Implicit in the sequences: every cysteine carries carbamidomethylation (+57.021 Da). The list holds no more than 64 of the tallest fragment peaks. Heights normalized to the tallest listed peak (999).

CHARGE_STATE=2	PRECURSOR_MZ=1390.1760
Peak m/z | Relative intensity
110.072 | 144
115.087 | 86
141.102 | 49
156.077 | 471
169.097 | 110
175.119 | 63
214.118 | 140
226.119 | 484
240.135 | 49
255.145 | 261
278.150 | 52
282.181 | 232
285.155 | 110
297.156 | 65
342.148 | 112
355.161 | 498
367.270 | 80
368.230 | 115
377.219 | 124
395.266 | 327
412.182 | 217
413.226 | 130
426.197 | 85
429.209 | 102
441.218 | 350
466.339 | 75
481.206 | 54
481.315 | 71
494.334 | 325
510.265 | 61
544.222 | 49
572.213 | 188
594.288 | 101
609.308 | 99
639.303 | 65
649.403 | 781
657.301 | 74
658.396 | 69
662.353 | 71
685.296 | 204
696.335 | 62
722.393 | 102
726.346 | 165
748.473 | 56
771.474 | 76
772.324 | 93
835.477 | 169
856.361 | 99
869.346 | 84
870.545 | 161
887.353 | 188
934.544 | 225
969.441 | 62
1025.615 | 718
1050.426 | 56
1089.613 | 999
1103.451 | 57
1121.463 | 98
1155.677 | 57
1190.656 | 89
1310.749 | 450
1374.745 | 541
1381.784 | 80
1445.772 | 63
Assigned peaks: y1 (156.077), y2 (255.145), y3 (368.230), y4 (481.315), y6 (649.403), y7 (748.473), y10 (1089.613), y11 (1190.656), y13 (1374.745), y14 (1445.772), b2 (214.118), b3 (285.155), b5 (510.265), b6 (639.303), b7 (696.335), b8 (856.361), b9 (969.441), y10-CH4SO (1025.615), y13-CH4SO (1310.749), y14-CH4SO (1381.784), int PAL (282.181), int APQ (297.156), int PPM[+15.9949] (342.148), int PQE (355.161), int PALL (395.266), int PQEG (412.182), int APQE (426.197), int PPM[+15.9949]V (441.218), int PALLV (494.334), int PQEGC (572.213), int PPM[+15.9949]VPA (609.308), int PQEGCI (685.296), Imm-H (110.072)
Ranked matches:
* VNAPQEGCISDYAPSTPPM[+15.9949]VPALLVH	98%
Modifications: oxidation on M19; Mass error: +0.6 ppm; Bond coverage: 17 of 25; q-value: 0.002; Organism: Spodoptera frugiperda; Peptide ends: one end was not made by the enzyme

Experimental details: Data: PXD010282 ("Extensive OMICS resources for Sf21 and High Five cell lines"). Species listed for the study: Spodoptera frugiperda and Trichoplusia ni. Recorded for this sample: strain: Sf21; material: cells; extract: tryptic peptides, high pH reversed-phase prefractionated; method: MaxQuant Andromeda peak list, HCD FTMS. The digest was prepared with trypsin. The peak lists were processed by MaxQuant, which moves fragments of known charge to their 1+ m/z.